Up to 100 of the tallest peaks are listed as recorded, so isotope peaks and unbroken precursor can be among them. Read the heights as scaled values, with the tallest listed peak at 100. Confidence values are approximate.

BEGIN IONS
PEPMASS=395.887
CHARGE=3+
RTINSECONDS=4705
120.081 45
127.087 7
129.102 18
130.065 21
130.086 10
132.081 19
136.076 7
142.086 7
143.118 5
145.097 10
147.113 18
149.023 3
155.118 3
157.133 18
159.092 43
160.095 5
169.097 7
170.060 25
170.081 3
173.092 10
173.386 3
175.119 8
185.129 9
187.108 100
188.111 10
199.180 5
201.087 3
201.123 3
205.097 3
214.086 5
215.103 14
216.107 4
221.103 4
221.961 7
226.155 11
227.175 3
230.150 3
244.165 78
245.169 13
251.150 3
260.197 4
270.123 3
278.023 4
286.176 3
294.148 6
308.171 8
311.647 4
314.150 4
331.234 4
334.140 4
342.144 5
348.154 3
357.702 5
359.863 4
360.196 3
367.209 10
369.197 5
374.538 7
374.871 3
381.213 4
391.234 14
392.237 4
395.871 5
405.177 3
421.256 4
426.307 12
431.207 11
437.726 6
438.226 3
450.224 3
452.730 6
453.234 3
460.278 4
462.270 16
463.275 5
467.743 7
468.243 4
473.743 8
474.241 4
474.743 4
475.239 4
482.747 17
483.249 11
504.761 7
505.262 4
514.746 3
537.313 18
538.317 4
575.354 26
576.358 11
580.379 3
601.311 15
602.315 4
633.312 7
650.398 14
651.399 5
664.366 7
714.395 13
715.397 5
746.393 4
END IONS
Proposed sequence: WTAILGLHM(ox)K [0.90]
Modified residues: oxidation on M9
Molecular formula: C55H88N14O13S
Calculated mass: 1184.6376 Da
Measured neutral mass: 1184.639 Da
Fragment ions: y1 = 147.113; y2 = 294.148; y3 = 431.207; y5 = 601.311; y6 = 714.395; y6 2+ = 357.702; y1-H2O = 129.102; y1-NH3 = 130.086; y2-CH4SO = 230.150; y3-CH4SO = 367.209; y5-CH4SO = 537.313; y6-CH4SO = 650.398; b2-H2O = 270.123; W immonium = 159.092; W immonium 13C = 160.095; y5-CH4SO 13C = 538.317; y5 13C = 602.315; y6-CH4SO 13C = 651.399; y6 13C = 715.397
Apparently also in the isolation window: KLLAPGFEAIK (3+), giving y2 = 260.197; y3 = 331.234; b4 = 426.307; y4 = 460.278; b6 = 580.379; y6 = 664.366

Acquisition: Proteolysis: trypsin. Instrument used: Orbitrap Fusion. Fragmentation used: HCD.